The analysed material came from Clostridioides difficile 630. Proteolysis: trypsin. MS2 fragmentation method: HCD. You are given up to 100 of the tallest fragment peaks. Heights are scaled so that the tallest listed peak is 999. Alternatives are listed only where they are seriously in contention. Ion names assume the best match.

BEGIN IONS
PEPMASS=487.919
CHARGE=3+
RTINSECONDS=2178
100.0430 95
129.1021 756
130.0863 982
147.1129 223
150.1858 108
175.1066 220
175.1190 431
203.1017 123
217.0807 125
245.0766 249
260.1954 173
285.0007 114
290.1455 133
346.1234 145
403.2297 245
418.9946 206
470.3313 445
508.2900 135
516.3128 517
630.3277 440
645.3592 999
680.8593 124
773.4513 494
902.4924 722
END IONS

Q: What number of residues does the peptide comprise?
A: 12 amino acid residues.

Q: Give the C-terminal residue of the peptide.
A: Arginine (R)

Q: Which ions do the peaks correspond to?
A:
645.3592,y5
902.4924,y7
516.3128,y4
773.4513,y6
630.3277,y10(2+)
175.1190,y1
245.0766,int(DE)
403.2297,y3
175.1066,a2
346.1234,int(TDE)
508.2900,y8(2+)
290.1455,y2
217.0807,int(TD)
203.1017,b2

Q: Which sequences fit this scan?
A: {"TTDEIEKEIIDR": "almost certain, 99%"}